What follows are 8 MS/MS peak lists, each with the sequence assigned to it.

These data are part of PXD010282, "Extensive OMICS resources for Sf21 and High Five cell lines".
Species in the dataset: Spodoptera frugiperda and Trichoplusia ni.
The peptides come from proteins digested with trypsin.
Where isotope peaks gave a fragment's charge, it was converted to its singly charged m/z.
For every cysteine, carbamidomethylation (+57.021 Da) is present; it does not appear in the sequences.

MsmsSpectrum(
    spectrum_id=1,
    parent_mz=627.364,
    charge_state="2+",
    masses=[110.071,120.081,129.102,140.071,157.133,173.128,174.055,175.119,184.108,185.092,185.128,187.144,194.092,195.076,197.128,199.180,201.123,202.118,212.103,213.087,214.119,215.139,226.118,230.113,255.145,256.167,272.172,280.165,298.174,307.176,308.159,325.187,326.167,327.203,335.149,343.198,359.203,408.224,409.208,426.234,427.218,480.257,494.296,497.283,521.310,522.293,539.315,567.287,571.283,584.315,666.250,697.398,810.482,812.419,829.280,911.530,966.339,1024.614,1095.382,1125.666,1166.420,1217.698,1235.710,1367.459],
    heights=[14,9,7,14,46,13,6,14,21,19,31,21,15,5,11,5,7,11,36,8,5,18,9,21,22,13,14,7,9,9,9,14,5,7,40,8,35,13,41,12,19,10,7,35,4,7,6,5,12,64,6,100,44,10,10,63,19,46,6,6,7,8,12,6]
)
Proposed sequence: QTLTILSPQPR
How sure: probable, 90%
Modifications: none | Backbone bonds with an ion: 9 of 10
Assignments: 697.40: y6, 584.32: y5, 911.53: y8, 1024.61: y9, 810.48: y7, 212.10: b2-H2O, 497.28: y4, 255.15: y2-NH3, 187.14: internal-TL-CO, 230.11: b2, 427.22: b4-NH3, 185.09: internal-SP, 215.14: internal-TL, 272.17: y2, 175.12: y1, 325.19: b3-H2O, 173.13: internal-LS-CO, 426.23: b4-H2O, 197.13: internal-TL-H2O, 202.12: a2, 480.26: y4-NH3, 226.12: internal-PQ, 298.17: internal-LSP, 343.20: b3, 213.09: b2-NH3, 280.17: internal-LSP-H2O, 201.12: internal-LS, 1125.67: y10, 539.32: b5-H2O, 326.17: b3-NH3, 567.29: y5-NH3

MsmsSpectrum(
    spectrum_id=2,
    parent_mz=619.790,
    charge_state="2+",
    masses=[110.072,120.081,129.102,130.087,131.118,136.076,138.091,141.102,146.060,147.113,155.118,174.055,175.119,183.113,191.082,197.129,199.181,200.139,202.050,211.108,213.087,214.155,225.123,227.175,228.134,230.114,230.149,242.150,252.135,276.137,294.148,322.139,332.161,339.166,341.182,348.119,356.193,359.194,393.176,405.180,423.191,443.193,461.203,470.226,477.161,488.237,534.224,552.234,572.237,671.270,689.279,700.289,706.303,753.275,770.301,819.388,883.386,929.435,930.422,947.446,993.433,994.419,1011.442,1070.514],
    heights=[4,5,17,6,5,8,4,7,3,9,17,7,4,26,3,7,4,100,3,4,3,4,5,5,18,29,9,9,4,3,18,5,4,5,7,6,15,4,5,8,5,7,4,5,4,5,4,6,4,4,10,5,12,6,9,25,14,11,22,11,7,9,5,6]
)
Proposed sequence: NLQLW(diox)EEM(ox)K
How sure: probable, 90%
Modifications: dioxidation on W5 and oxidation on M8 | Backbone bonds with an ion: 7 of 8 | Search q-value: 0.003
Assignments: 200.14: a2, 819.39: y6-CH4SO, 228.13: b2, 294.15: y2, 129.10: y1-H2O, 356.19: b3, 883.39: y6, 706.30: y5-CH4SO, 947.45: y7-CH4SO, 994.42: y7-NH3, 147.11: y1, 770.30: y5, 230.15: y2-CH4SO, 242.15: internal-LQ, 405.18: y3-H2O, 993.43: y7-H2O, 443.19: internal-LW(diox)E-H2O, 753.28: y5-NH3, 552.23: y4, 130.09: y1-NH3, 348.12: internal-W(diox)E, 339.17: b3-NH3, 488.24: y4-CH4SO, 1011.44: y7, 423.19: y3, 477.16: internal-W(diox)EE, 534.22: y4-H2O, 359.19: y3-CH4SO, 211.11: b2-NH3, 214.16: internal-LQ-CO, 461.20: internal-LW(diox)E, 332.16: internal-LW(diox), 276.14: y2-H2O

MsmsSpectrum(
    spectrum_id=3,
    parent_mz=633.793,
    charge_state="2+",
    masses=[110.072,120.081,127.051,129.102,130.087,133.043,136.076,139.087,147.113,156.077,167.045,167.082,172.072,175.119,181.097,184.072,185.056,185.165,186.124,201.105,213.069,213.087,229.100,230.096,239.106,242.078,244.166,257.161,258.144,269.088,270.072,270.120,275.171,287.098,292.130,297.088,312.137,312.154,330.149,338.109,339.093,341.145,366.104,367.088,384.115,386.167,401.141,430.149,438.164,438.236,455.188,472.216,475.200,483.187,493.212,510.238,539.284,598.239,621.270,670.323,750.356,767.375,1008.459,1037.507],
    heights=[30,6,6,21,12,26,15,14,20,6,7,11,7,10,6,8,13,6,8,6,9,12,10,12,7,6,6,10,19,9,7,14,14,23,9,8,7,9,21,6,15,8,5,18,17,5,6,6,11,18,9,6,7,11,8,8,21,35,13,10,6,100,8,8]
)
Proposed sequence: NN(deam)GNVPMTYQK
How sure: probable, 95%
Not ruled out: N(deam)NGNVPMTYQK (outside chance, 5%)
Modifications: deamidation on N2 | Backbone bonds with an ion: 9 of 10
Assignments under the best match: 767.38: y6, 287.10: b3, 129.10: y1-H2O, 539.28: y4, 330.15: internal-PMT, 147.11: y1, 258.14: y2-NH3, 438.24: y3, 384.12: b4-NH3, 136.08: immonium Y, 275.17: y2, 621.27: internal-PMTYQ, 130.09: y1-NH3, 483.19: b5-NH3, 257.16: y2-H2O, 670.32: y5, 269.09: b3-H2O, 1037.51: y9, 493.21: internal-PMTY, 270.07: b3-NH3, 312.14: internal-PMT-H2O, 750.36: y6-NH3, 401.14: b4, 386.17: internal-N(deam)GNV

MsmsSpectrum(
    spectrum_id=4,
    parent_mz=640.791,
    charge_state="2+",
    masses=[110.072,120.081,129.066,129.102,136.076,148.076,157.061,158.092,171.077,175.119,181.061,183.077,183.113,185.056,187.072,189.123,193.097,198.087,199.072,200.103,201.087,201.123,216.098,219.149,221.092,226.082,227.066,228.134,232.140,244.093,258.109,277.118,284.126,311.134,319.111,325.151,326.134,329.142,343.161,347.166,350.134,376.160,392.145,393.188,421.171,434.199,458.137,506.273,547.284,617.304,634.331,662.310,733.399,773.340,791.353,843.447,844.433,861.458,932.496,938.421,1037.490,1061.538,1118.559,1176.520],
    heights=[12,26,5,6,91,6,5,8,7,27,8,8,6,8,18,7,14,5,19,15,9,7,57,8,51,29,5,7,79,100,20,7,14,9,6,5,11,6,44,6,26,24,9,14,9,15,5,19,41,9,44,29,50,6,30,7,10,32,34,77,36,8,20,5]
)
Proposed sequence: NEVFEDISN(deam)GR
How sure: secure, 99%
Modifications: deamidation on N9 | Backbone bonds with an ion: 9 of 10 | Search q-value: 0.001
Assignments: 244.09: b2, 232.14: y2, 938.42: y8, 216.10: a2, 343.16: b3, 547.28: y5, 1037.49: y9, 791.35: y7, 226.08: b2-H2O, 662.31: y6, 175.12: y1, 120.08: immonium F, 434.20: y4, 326.13: b3-NH3, 392.15: internal-FED, 158.09: y1-NH3, 277.12: internal-FE, 201.12: internal-IS, 773.34: y7-H2O, 347.17: y3, 183.11: internal-IS-H2O, 227.07: b2-NH3, 325.15: b3-H2O

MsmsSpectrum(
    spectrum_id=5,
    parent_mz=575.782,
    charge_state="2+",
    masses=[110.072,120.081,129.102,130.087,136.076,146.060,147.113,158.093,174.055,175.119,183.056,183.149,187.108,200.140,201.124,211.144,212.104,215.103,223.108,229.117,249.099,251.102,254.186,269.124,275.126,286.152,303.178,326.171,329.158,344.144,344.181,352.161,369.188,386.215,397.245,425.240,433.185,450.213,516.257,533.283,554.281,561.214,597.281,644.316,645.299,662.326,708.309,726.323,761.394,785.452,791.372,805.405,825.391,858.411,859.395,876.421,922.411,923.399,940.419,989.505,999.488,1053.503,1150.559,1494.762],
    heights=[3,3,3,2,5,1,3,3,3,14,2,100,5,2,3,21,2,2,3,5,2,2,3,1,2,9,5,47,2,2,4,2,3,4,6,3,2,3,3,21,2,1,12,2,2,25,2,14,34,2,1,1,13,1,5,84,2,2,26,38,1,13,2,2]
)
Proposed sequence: PLDVEFM(ox)QR
How sure: secure, 99%
Modifications: oxidation on M7 | Backbone bonds with an ion: 8 of 8 | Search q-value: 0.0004
Assignments: 183.15: a2, 876.42: y7-CH4SO, 326.17: b3, 989.51: y8-CH4SO, 761.39: y6-CH4SO, 940.42: y7, 662.33: y5-CH4SO, 211.14: b2, 533.28: y4-CH4SO, 726.32: y5, 175.12: y1, 825.39: y6, 1053.50: y8, 597.28: y4, 286.15: y2-NH3, 397.25: a4, 303.18: y2, 229.12: internal-LD, 187.11: internal-DV-CO, 386.22: y3-CH4SO, 201.12: internal-LD-CO, 120.08: immonium F, 425.24: b4, 450.21: y3, 158.09: y1-NH3, 215.10: internal-DV, 344.14: internal-DVE, 708.31: y5-H2O, 554.28: b5, 923.40: y7-NH3, 1150.56: precursor, 922.41: y7-H2O, 433.19: y3-NH3

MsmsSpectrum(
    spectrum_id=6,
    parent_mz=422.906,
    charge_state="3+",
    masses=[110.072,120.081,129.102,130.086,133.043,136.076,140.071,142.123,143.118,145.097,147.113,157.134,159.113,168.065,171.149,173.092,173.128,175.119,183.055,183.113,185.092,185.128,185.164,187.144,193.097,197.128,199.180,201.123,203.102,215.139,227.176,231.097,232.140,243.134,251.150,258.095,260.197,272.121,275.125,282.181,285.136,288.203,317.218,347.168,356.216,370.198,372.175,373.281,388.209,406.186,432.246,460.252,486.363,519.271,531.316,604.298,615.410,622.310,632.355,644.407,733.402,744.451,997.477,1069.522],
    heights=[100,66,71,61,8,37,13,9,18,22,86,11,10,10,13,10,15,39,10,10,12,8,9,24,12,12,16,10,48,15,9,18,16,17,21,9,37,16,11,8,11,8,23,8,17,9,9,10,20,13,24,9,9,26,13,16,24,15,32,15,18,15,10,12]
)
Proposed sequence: LHHFSLVDGIK isolated at M+1
How sure: secure, 99%
Modifications: none | Backbone bonds with an ion: 8 of 10 | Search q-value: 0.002
Assignments: 110.07: immonium H, 147.11: y1, 129.10: y1-H2O, 120.08: immonium F, 130.09: y1-NH3, 260.20: y2, 432.25: y4, 317.22: y3, 251.15: b2, 388.21: b3, 604.30: b5-H2O, 272.12: internal-VDG, 622.31: b5, 531.32: y5, 159.11: y3^2, 370.20: b3-H2O

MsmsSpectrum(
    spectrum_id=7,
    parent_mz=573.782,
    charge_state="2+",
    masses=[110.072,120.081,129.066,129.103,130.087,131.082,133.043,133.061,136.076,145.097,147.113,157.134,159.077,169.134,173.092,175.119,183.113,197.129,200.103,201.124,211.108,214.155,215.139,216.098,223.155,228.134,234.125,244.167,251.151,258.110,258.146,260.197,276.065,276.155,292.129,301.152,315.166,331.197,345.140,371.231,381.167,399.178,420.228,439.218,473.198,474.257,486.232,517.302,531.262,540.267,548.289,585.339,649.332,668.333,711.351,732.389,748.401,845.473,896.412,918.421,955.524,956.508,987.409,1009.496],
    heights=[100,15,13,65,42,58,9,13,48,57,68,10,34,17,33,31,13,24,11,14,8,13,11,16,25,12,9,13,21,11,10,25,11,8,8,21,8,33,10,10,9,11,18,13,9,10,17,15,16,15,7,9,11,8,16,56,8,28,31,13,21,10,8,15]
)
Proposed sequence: INSYQTYEK isolated at M+1
How sure: secure, 99%
Modifications: none | Backbone bonds with an ion: 6 of 8 | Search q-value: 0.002
Assignments: 147.11: y1, 129.10: y1-H2O, 136.08: immonium Y, 130.09: y1-NH3, 540.27: y4, 918.42: y7, 439.22: y3, 228.13: b2, 258.15: y2-H2O, 211.11: b2-NH3, 315.17: b3, 276.16: y2

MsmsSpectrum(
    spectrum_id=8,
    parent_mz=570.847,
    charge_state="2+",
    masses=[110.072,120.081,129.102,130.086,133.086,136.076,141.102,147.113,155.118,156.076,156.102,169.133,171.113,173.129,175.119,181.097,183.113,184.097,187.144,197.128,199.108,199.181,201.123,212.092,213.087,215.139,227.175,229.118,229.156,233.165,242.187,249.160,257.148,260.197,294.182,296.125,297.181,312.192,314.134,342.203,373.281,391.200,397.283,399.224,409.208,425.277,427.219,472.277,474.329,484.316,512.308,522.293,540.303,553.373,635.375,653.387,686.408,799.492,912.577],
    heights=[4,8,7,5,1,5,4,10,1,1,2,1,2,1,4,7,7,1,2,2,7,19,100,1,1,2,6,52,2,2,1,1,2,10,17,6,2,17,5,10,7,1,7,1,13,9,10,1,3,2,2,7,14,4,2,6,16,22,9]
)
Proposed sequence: DLIIDPTLIK
How sure: secure, 99%
Modifications: none | Backbone bonds with an ion: 7 of 9 | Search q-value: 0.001
Assignments: 201.12: a2, 229.12: b2, 799.49: y7, 199.18: internal-LI-CO, 312.19: internal-PTL, 294.18: internal-PTL-H2O, 686.41: y6, 260.20: y2, 342.20: b3, 147.11: y1, 427.22: internal-IDPT, 912.58: y8, 425.28: internal-PTLI, 181.10: internal-PT-H2O, 129.10: y1-H2O, 373.28: y3, 199.11: internal-PT, 296.13: internal-DPT-H2O, 227.18: internal-LI, 314.13: internal-DPT, 130.09: y1-NH3, 553.37: y5-H2O, 474.33: y4, 215.14: internal-TL, 171.11: internal-PT-CO, 197.13: internal-TL-H2O, 187.14: internal-TL-CO, 213.09: internal-DP, 242.19: y2-H2O